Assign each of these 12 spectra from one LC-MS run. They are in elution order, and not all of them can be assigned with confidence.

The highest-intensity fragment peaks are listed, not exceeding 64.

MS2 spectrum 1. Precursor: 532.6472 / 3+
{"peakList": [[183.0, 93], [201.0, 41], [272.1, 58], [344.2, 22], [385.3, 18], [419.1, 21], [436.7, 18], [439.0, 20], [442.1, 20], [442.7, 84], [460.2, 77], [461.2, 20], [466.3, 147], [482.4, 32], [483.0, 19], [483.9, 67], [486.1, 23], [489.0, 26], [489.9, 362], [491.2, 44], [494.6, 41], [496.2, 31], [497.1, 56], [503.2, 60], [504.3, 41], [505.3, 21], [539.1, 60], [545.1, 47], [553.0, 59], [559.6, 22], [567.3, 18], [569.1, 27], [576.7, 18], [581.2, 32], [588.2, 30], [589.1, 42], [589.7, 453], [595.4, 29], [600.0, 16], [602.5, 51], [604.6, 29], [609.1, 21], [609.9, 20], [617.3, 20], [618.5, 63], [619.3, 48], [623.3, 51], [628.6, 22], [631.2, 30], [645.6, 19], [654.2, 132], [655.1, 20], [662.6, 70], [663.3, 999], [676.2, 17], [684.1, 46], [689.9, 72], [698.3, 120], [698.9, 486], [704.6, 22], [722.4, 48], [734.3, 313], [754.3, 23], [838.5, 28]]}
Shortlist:
  [Acetyl]-SAAFTISKKRKFVA - high, 99%
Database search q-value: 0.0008 | Protein: Small ribosomal subunit protein uS3 (rps3, O60128) | Taxon: Schizosaccharomyces pombe
Peak identities: 482.4 y(8)²⁺ | 589.7 y(10)²⁺ +TI | 663.3 y(11)²⁺ +F | 442.7 y(11)³⁺ | 698.3 y(12)²⁺ +A | 466.3 y(12)³⁺ | 734.3 y(13)²⁺ +A | 489.9 y(13)³⁺ | 201.0 b(2) +[Acetyl]-SA | 272.1 b(3) +A | 419.1 b(4) +F | 654.2 y(11)-H2O²⁺ | 183.0 b(2)-H2O

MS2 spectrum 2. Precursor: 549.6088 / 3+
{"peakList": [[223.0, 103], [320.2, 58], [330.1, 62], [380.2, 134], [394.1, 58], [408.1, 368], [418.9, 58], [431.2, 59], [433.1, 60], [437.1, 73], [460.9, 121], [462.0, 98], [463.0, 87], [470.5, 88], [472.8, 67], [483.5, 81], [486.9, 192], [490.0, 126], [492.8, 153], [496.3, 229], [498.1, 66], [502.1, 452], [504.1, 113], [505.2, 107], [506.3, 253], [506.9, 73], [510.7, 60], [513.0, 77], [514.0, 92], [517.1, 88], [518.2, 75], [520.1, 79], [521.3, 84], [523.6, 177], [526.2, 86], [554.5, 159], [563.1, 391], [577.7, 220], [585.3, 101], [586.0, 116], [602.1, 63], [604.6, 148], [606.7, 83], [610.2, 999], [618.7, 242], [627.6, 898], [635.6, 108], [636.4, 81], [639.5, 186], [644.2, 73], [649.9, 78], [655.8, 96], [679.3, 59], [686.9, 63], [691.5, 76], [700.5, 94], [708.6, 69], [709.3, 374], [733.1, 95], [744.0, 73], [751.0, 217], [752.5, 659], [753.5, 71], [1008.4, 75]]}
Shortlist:
  [Acetyl]-TSYELSRELGGHKQ - high, 99%
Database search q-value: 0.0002 | Protein: Ubiquitin homeostasis protein lub1 (lub1, O94289) | Taxon: Schizosaccharomyces pombe
Peak identities: 526.2 y(5) | 639.5 y(6) +L | 320.2 y(6)²⁺ | 506.3 y(9)²⁺ +SRE | 563.1 y(10)²⁺ +L | 627.6 y(11)²⁺ +E | 709.3 y(12)²⁺ +Y | 752.5 y(13)²⁺ +S | 502.1 y(13)³⁺ | 394.1 b(3) +[Acetyl]-TSY | 1008.4 b(8) | 686.9 b(12)²⁺ | 751.0 b(13)²⁺ +K | 431.2 b(7)-H2O²⁺

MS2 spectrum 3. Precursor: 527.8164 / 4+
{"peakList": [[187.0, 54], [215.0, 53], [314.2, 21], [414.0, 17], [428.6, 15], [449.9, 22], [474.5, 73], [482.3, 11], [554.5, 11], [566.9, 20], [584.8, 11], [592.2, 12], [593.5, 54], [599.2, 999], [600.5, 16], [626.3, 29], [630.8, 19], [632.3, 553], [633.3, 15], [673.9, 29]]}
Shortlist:
  DVVPNKDGDLSIVKIKVRL - fairly high, 90%
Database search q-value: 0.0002 | Protein: Heat shock protein homolog pss1 (pss1, O59838) | Taxon: Schizosaccharomyces pombe
Peak identities: 566.9 y(15)³⁺ | 599.2 y(16)³⁺ +P | 632.3 y(17)³⁺ +V | 215.0 b(2) +DV | 314.2 b(3) +V | 187.0 a(2)

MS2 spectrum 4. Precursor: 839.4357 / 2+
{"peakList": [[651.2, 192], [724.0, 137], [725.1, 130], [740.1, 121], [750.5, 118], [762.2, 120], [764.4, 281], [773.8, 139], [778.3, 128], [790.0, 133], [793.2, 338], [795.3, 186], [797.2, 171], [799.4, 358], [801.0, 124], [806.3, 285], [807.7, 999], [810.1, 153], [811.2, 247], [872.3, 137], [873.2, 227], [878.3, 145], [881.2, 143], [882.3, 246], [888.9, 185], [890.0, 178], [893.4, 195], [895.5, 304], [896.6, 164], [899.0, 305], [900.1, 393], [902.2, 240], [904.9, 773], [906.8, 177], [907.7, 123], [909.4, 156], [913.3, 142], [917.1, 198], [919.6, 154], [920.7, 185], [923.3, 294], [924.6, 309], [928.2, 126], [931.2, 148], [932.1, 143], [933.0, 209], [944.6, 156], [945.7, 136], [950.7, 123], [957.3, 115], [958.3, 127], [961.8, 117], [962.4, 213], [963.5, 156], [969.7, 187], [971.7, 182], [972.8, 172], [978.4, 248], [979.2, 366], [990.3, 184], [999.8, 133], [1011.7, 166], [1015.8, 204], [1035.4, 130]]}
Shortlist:
  [Acetyl]-M[Oxidation]EANFQQAVKKLVN - low, 40%
Peak identities: 651.2 b(5) | 978.4 b(8) +QQA | 762.2 b(6)-NH3

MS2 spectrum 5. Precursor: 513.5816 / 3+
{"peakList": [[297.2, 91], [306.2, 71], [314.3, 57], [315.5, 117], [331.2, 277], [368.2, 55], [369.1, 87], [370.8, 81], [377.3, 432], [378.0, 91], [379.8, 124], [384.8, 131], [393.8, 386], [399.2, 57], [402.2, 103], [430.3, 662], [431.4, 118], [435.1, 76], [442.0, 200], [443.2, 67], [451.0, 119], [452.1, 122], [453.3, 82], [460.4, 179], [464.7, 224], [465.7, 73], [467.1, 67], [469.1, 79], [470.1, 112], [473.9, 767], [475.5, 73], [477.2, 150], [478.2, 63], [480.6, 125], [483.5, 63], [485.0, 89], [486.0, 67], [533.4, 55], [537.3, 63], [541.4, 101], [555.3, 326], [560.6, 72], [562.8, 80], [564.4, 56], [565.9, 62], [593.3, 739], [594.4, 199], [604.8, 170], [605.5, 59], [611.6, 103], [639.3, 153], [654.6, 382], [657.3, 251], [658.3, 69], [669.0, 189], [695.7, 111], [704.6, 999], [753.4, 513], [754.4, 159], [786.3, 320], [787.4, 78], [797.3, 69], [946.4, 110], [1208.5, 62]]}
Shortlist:
  DGHFSLEC[Carbamidomethyl]YVKAL - high, 99%
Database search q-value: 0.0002 | Protein: Hydroxymethylglutaryl-CoA synthase (hcs1, P54874) | Taxon: Schizosaccharomyces pombe
Peak identities: 331.2 y(3) +KAL | 430.3 y(4) +V | 593.3 y(5) +Y | 297.2 y(5)²⁺ | 753.4 y(6) +C[Carbamidomethyl] | 377.3 y(6)²⁺ | 442.0 y(7)²⁺ +E | 657.3 b(6) | 786.3 b(7) +E | 393.8 b(7)²⁺ | 946.4 b(8) +C[Carbamidomethyl] | 473.9 b(8)²⁺ | 555.3 b(9)²⁺ +Y | 1208.5 b(10) +V | 604.8 b(10)²⁺ | 669.0 b(11)²⁺ +K | 704.6 b(12)²⁺ +A | 470.1 b(12)³⁺ | 314.3 y(3)-NH3 | 368.2 y(6)-H2O²⁺ | 639.3 b(6)-H2O | 384.8 b(7)-H2O²⁺ | 464.7 b(8)-H2O²⁺ | 431.4 y(4) iso1 | 594.4 y(5) iso1 | 658.3 b(6) iso1 | 754.4 y(6) iso1 | 787.4 b(7) iso1

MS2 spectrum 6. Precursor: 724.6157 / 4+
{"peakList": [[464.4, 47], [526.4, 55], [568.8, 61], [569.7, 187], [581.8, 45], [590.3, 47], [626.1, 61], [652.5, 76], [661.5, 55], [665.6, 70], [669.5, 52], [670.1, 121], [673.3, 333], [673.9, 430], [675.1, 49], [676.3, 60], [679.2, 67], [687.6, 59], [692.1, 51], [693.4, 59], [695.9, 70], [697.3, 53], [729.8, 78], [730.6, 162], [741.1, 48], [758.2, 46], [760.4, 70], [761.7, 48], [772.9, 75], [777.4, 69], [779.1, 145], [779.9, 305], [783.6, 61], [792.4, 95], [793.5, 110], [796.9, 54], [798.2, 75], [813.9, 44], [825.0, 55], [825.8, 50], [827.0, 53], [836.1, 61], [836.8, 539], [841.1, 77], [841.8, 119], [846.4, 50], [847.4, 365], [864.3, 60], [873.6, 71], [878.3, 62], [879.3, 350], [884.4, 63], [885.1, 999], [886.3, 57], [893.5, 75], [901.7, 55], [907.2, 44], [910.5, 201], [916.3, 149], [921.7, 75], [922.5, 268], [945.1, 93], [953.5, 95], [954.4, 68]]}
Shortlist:
  DQIM[Oxidation]DHSFSFNVIPPRYRLSGLSSL - high, 99%
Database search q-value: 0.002 | Protein: Probable 5-methyltetrahydropteroyltriglutamate--homocysteine methyltransferase (met26, Q9UT19) | Taxon: Schizosaccharomyces pombe
Peak identities: 673.3 y(12)²⁺ | 779.9 y(14)²⁺ +VI | 836.8 y(15)²⁺ +N | 910.5 y(16)²⁺ +F | 953.5 y(17)²⁺ +S | 847.4 y(22)³⁺ | 885.1 y(23)³⁺ +I | 670.1 b(11)²⁺ | 922.5 b(24)³⁺

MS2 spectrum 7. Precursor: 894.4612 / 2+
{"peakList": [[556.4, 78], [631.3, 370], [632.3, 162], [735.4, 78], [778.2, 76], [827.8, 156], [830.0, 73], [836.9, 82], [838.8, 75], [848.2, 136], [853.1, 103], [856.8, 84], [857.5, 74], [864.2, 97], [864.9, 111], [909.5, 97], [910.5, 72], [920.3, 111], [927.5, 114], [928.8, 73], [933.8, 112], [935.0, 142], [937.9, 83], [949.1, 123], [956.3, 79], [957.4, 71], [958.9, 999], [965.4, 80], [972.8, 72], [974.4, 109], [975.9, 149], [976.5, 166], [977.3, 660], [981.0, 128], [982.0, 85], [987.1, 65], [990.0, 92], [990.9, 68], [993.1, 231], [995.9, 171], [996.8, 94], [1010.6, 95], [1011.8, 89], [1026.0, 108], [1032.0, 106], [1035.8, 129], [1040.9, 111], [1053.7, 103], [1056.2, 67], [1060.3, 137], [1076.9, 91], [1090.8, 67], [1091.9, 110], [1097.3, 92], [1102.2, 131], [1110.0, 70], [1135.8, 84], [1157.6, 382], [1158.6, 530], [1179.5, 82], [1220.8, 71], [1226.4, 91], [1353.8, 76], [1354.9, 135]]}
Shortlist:
  DTPAIAALRTFPVTEEG - fairly high, 90%
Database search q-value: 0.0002 | Protein: Apoptosis-inducing factor 1 (aif1, Q10499) | Taxon: Schizosaccharomyces pombe
Peak identities: 631.3 y(6) | 1035.8 y(9) +RTF | 909.5 b(9) | 1010.6 b(10) +T | 1157.6 b(11) +F | 1353.8 b(13) +PV | 735.4 b(8)-H2O | 632.3 y(6) iso1 | 910.5 b(9) iso1

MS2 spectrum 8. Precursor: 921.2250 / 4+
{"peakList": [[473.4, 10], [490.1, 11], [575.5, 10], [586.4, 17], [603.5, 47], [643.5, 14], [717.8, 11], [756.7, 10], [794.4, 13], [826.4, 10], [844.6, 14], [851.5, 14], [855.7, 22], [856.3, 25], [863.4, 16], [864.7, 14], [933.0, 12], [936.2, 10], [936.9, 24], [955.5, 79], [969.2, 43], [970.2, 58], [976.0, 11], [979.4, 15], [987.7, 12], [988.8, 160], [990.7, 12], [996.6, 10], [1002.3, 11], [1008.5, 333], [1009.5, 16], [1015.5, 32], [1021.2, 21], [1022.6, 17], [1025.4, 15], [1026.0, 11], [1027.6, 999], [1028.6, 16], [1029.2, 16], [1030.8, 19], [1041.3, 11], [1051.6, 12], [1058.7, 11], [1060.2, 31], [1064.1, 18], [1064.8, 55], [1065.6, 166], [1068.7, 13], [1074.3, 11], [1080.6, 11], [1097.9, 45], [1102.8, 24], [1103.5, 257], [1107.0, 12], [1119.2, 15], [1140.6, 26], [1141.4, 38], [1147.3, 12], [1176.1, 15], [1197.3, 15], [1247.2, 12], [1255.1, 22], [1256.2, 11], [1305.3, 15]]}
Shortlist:
  DFINLGPESTVC[Carbamidomethyl]LYGVIKELPEGKSAPGNHELVV - fairly high, 90%
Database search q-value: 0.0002 | Protein: Probable asparagine--tRNA ligase, cytoplasmic (nrs1, O94567) | Taxon: Schizosaccharomyces pombe
Peak identities: 1008.5 y(19)²⁺ | 1255.1 y(23)²⁺ | 1027.6 y(29)³⁺ | 1140.6 y(32)³⁺ +INL | 603.5 b(5) | 955.5 b(9)-H2O

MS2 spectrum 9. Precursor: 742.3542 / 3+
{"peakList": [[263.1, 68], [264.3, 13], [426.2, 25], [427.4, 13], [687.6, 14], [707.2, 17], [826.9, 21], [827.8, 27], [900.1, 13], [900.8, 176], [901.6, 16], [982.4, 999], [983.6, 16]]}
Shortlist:
  DEALARLC[Carbamidomethyl]REFQYFYPF - low, 60%
Peak identities: 263.1 y(2) +PF | 426.2 y(3) +Y | 826.9 b(13)²⁺ | 900.8 b(14)²⁺ +F | 982.4 b(15)²⁺ +Y

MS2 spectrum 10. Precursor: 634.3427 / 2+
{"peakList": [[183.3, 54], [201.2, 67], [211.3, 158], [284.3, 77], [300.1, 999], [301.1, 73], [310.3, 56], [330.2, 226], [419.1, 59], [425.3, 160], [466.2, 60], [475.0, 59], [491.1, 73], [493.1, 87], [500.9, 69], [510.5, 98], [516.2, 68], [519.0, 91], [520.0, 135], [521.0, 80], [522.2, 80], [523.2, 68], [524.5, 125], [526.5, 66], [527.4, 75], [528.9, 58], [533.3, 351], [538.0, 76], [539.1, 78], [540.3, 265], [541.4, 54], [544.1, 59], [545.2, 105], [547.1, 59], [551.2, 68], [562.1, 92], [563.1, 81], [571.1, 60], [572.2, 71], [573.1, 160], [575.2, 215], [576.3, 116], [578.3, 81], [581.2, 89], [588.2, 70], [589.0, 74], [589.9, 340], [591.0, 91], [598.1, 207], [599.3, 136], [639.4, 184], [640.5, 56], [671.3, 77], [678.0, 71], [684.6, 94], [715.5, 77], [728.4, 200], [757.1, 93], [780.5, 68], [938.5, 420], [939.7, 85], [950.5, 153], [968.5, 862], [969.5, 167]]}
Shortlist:
  DLTPIVDDVPLA - fairly high, 90%
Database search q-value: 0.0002 | Protein: Glutamate synthase [NADH] (glt1, Q9C102) | Taxon: Schizosaccharomyces pombe
Peak identities: 300.1 y(3) +PLA | 728.4 y(7) | 938.5 y(9) +PI | 330.2 b(3) +DLT | 540.3 b(5) +PI | 639.4 b(6) +V | 968.5 b(9) +DDV | 950.5 b(9)-H2O | 201.2 a(2) | 541.4 b(5) iso1 | 640.5 b(6) iso1 | 939.7 y(9) iso1 | 969.5 b(9) iso1

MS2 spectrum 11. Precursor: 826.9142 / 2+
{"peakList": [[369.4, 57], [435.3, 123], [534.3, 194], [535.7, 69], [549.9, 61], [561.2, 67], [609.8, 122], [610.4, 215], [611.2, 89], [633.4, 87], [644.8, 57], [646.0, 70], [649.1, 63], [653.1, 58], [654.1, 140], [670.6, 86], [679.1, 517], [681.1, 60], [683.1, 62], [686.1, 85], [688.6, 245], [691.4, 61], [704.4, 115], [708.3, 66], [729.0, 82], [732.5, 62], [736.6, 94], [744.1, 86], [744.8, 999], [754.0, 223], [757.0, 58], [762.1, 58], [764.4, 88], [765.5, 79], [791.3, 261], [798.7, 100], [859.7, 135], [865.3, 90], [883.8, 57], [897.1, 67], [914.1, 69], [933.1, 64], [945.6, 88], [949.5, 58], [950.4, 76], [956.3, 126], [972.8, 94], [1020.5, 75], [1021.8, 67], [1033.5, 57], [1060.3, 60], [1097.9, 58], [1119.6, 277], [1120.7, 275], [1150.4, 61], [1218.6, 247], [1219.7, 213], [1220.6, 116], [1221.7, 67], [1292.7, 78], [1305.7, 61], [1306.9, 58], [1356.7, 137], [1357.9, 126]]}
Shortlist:
  DFVAGSMIQAVVSSIE - fairly high, 90%
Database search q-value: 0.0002 | Protein: rRNA biogenesis protein rrp5 (rrp5, O74835) | Taxon: Schizosaccharomyces pombe
Peak identities: 435.3 y(4) | 534.3 y(5) +V | 633.4 y(6) +V | 704.4 y(7) +A | 945.6 y(9) +IQ | 1220.6 y(12) +GSM | 708.3 b(7) | 949.5 b(9) +IQ | 1020.5 b(10) +A | 1119.6 b(11) +V | 1218.6 b(12) +V | 1305.7 b(13) +S | 1219.7 b(12) iso1 | 1221.7 y(12) iso1

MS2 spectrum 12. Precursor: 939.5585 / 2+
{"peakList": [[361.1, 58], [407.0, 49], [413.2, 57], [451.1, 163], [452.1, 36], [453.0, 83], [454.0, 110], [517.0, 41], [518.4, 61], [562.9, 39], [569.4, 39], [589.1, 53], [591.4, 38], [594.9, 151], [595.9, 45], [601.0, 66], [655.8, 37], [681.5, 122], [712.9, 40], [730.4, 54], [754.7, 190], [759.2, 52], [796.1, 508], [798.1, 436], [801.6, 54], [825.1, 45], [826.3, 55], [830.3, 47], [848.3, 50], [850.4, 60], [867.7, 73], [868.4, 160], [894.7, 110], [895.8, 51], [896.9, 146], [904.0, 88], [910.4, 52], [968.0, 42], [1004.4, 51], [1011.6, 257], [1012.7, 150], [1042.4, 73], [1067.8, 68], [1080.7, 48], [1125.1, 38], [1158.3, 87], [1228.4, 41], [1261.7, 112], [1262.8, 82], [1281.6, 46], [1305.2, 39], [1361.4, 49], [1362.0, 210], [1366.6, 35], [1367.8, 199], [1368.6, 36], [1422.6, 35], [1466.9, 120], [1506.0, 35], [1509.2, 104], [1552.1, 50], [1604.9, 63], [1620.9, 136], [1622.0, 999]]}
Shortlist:
  DIALVQNLPIALVFLPAA - fairly high, 90%
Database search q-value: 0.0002 | Protein: ATP phosphoribosyltransferase (his1, P40373) | Taxon: Schizosaccharomyces pombe
Peak identities: 518.4 y(5) | 730.4 y(7) +LV | 801.6 y(8) +A | 1011.6 y(10) +PI | 413.2 b(4) | 867.7 b(8) | 1261.7 b(12) | 1620.9 b(15) +VFL | 850.4 b(8)-NH3 | 1012.7 y(10) iso1 | 1262.8 b(12) iso1

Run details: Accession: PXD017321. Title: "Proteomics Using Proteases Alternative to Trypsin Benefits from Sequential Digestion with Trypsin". The sample was prepared from Schizosaccharomyces pombe OY26. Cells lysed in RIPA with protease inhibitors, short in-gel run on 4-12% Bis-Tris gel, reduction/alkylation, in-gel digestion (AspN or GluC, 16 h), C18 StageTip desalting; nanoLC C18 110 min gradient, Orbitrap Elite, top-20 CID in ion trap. Sample details: strain: oy26; material: whole cell lysate; extract: in-gel digest with AspN. Cleaved with Asp-N. The fragmentation method was CID, and the measurements were made on LTQ Orbitrap Elite. Fragment tolerance: 0.5 m/z.